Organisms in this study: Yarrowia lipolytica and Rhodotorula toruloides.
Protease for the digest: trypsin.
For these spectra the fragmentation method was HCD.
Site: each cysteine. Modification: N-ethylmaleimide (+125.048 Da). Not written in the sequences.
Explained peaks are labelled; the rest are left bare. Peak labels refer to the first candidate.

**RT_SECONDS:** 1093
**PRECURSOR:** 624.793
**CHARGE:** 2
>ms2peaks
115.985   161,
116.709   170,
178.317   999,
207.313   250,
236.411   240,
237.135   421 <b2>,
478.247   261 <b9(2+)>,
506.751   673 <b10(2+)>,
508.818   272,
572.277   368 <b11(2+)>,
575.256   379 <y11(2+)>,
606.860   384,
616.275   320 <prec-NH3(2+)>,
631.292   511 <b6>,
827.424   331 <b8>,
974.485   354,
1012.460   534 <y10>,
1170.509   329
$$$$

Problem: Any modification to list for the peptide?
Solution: No, nothing to report.

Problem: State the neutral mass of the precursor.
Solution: The expression (m/z − 1.00728) × 2 evaluates to 1247.571 Da.

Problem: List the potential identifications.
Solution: VHEGAHPVQGMS, probability 0.99

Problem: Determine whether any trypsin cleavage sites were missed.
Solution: Zero.